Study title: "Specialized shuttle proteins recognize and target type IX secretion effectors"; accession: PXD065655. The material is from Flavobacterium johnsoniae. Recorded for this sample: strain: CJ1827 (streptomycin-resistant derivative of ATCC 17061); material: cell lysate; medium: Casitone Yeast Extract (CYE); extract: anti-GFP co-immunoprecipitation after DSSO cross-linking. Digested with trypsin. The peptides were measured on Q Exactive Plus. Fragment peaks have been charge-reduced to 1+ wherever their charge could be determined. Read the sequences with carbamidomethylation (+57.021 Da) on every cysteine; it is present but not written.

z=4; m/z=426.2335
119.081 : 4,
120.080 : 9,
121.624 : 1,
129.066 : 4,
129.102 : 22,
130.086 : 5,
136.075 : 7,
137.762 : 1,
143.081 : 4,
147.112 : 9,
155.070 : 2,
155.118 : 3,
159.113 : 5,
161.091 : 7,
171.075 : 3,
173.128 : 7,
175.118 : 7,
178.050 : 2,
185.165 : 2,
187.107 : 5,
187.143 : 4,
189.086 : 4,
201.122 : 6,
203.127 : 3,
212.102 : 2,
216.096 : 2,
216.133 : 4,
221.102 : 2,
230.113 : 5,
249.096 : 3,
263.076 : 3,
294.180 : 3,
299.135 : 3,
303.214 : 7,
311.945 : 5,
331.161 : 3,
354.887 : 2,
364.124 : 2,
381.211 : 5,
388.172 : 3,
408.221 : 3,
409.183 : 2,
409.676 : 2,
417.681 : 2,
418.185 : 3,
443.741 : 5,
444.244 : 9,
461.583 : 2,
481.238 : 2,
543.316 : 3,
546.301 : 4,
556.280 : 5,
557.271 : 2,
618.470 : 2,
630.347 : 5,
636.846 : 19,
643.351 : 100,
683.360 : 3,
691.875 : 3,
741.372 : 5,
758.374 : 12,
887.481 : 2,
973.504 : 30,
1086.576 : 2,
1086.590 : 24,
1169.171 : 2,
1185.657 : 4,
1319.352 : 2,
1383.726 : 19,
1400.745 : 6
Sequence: KDSGTKPTAAEREALK
Confidence: 0.90
PTMs: none
Chemical formula: C71H124N22O26
Precursor mass error: -0.5 ppm
Share of listed intensity explained: 14%
Bonds covered: 4 of 15
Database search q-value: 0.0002
Protein: DUF4890 domain-containing protein (SAMN05444388_11378, A0A1M5UB15)
Protein positions: 82-97
Species: Flavobacterium johnsoniae
Measured neutral mass: 1700.905 Da
What each peak is: 129.102 (y1-18); 147.112 (y1); 444.244 (y8^2); 443.741 (b9^2); 130.086 (y1-17); 216.133 (a2); 331.161 (b3); 408.221 (b8^2); 887.481 (y8)